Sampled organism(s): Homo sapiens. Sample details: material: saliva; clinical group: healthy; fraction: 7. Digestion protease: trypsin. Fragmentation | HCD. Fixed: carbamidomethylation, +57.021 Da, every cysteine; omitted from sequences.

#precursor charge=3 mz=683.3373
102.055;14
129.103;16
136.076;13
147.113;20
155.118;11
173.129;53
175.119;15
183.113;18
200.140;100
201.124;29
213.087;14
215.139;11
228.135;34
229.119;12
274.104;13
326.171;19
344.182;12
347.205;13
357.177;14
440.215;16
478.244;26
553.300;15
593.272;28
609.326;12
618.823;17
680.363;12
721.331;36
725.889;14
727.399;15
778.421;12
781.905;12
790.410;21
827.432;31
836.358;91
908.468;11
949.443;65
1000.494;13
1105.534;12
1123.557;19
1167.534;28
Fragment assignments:
m/z 175.119: y1
m/z 347.205: y3
m/z 478.244: y4
m/z 593.272: y5
m/z 721.331: y6
m/z 836.358: y7
m/z 949.443: y8
m/z 1105.534: y10
m/z 201.124: b2
m/z 727.399: b7
m/z 1000.494: b10
m/z 183.113: b2-18
m/z 173.129: a2
m/z 229.119: ID internal
m/z 274.104: SQ[+0.9840]G internal
m/z 357.177: LQD internal
Likeliest peptide: LSLQDAVSQ[+0.9840]GVIDQDMATR (90%); alternatively LSLQ[+0.9840]DAVSQGVIDQDMATR (10%)
Theoretical neutral mass: 2046.9892 Da
Precursor mass error: +0.4 ppm
Protein match: Desmoplakin (DSP, P15924)
Protein positions: 2669-2687
Neutral mass: 2046.990 Da
Stretches of unproven order: L1-S2, L3-V7, S8-Q9, A17-T18